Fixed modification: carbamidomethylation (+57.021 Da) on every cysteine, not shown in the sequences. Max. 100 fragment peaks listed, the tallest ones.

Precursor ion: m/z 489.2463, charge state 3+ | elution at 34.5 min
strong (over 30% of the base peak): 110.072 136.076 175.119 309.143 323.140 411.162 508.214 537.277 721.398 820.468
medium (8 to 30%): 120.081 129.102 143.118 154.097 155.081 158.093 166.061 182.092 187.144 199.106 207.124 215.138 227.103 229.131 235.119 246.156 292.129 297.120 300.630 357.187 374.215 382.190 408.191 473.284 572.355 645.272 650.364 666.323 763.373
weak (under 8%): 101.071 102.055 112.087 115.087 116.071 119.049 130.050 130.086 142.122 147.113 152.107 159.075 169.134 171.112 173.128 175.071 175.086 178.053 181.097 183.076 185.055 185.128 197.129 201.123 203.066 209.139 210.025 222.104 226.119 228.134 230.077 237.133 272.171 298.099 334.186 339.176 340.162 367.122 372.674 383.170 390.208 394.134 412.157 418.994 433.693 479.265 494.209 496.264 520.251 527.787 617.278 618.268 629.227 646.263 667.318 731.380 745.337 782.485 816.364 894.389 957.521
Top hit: (pyro)-QADNPHVALYQAR (very high, 99%)
PTMs: cyclisation to pyroglutamate on the N-terminus
Chemical formula: C64H96N20O20
Calculated monoisotopic mass: 1464.7110 Da
Share of listed intensity explained: 48%
Protein match: Hypoxia up-regulated protein 1 (HYOU1, Q9Y4L1)
Position in protein: 107-119
Species: Homo sapiens
Residues whose order the peaks leave open: Q1-A2
Fragment matches: 175.119 is y1, 246.156 is y2, 374.215 is y3, 537.277 is y4, 650.364 is y5, 721.398 is y6, 820.468 is y7, 957.521 is y8, 479.265 is y8^2, 527.787 is y9^2, 183.076 is b2, 298.099 is b3, 646.263 is b6, 816.364 is b8, 158.093 is y1-17, 229.131 is y2-17, 357.187 is y3-17, 520.251 is y4-17, 394.134 is b4-18, 629.227 is b6-17, 155.081 is a2, 143.118 is internal VA-28, 171.112 is internal VA, 185.128 is internal AL, 207.124 is internal PH-28, 209.139 is internal HV-28, 230.077 is internal DN, 235.119 is internal PH, 237.133 is internal HV, 292.129 is internal YQ, 334.186 is internal PHV, 101.071 is imm Q, 110.072 is imm H, 112.087 is imm R-17, 136.076 is imm Y

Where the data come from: Material from Homo sapiens was analysed. Sample details: material: colon tissue; method: LC-MS/MS, Q Exactive HF. Digestion of the proteins employed trypsin. Tandem mass spectra were obtained by HCD.